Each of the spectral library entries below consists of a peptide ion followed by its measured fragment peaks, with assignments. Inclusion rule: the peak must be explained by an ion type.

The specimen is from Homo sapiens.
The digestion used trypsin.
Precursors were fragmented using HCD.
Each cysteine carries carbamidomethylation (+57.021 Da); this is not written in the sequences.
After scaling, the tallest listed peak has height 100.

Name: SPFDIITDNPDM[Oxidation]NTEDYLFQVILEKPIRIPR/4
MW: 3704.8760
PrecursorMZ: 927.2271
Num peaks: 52
120.081 29 Imm-F
136.076 12 Imm-Y
157.098 24 a(2)
185.093 29 b(2)
213.088 41 int. PD
230.078 7 int. DN
262.087 10 int. M[Oxidation]N
272.173 9 y(2)
314.151 7 b(3)-18
331.126 12 int. TDN
332.162 19 b(3)
360.122 30 int. PDM[Oxidation]
360.157 37 int. PFD
376.188 10 int. FDI
429.183 9 b(4)-18
440.300 21 y(7)^2
444.208 7 int. ITDN
447.189 100 b(4)
473.242 18 int. PFDI
474.167 19 int. NPDM[Oxidation]
504.822 7 y(8)^2
532.279 40 a(5)
542.264 22 b(5)-18
560.274 100 b(5)
561.364 12 y(9)^2
575.215 7 int. PDM[Oxidation]NT
586.329 10 int. PFDII
617.906 22 y(10)^2
645.363 17 a(6)
655.349 12 b(6)-18
667.440 20 y(11)^2
673.359 60 b(6)
731.470 28 y(12)^2
756.396 8 b(7)-18
774.407 11 b(7)
805.003 68 y(13)^2
861.547 37 y(14)^2
879.592 7 y(7)
889.436 19 b(8)
901.816 36 y(22)^3
902.148 66 y(22)^3 isotope
943.078 45 y(15)^2
985.472 9 b(9)-18
986.456 16 b(9)-17
1000.596 57 y(16)^2
1003.476 26 b(9)
1056.609 10 y(17)-17^2
1065.116 60 y(17)^2
1115.639 29 y(18)^2
1164.151 15 y(19)-17^2
1172.661 28 y(19)^2
1246.188 11 y(20)^2
Match probability: 0.98

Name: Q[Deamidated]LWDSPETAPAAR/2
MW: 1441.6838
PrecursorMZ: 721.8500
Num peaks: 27
159.091 24 Imm-W
175.118 5 y(1)
215.139 10 a(2)
243.132 5 b(2)
302.113 11 int. WD
389.145 9 int. WDS
406.716 10 y(8)^2
411.202 10 b(3)-18
414.244 35 y(4)
429.211 10 b(3)
441.226 4 y(9)-18^2
450.235 9 y(9)^2
485.280 12 y(5)
526.226 10 b(4)-18
544.236 12 b(4)
586.324 9 y(6)
591.774 8 y(11)-18^2
600.784 28 y(11)^2
613.259 20 b(5)-18
631.271 12 b(5)
712.844 52 parent-18^2
715.366 8 y(7)
812.423 100 y(8)
899.451 46 y(9)
996.480 4 y(10)-18
1014.478 38 y(10)
1200.576 19 y(11)
Match probability: 0.90

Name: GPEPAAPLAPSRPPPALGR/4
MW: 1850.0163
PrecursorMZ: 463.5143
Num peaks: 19
127.088 7 a(2)
141.103 5 int. PA-28
155.083 4 b(2)
169.098 8 int. PA
175.120 10 y(1)
232.141 4 y(2)
240.134 8 int. PAA
282.182 5 int. APL
341.194 7 int. PSR
475.779 7 y(9)^2
505.241 6 b(6)-18
523.252 53 b(6)
524.312 100 y(10)^2
559.828 61 y(11)^2
616.370 10 y(12)^2
620.305 8 b(7)
664.901 26 y(13)^2
707.430 36 y(7)
733.387 10 b(8)
Match probability: 0.99

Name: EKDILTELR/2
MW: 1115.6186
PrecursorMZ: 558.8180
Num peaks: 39
158.093 2 y(1)-17
175.119 11 y(1)
197.129 1 int. LT-18
201.124 4 int. DI-28
215.139 1 int. LT
229.119 3 int. DI
231.098 2 int. TE
240.135 43 b(2)-18
241.118 1 b(2)-17
244.130 1 int. KD
258.145 5 b(2)
271.177 4 y(2)-17
288.203 31 y(2)
326.172 2 int. LTE-18
342.204 2 int. DIL
344.182 1 int. LTE
355.162 29 b(3)-18
357.212 2 int. KDI
373.172 13 b(3)
400.220 1 y(3)-17
417.246 10 y(3)
457.265 1 int. ILTE
458.261 3 a(4)
468.246 17 b(4)-18
485.784 1 y(8)-17^2
486.257 3 b(4)
494.297 10 y(8)^2
500.283 2 y(4)-18
501.266 3 y(4)-17
518.294 52 y(4)
549.813 21 parent-18^2
581.330 4 b(5)-18
613.364 2 y(5)-18
614.356 2 y(5)-17
631.378 81 y(5)
744.462 44 y(6)
841.483 2 y(7)-18
842.465 3 y(7)-17
859.489 100 y(7)
Match probability: 0.99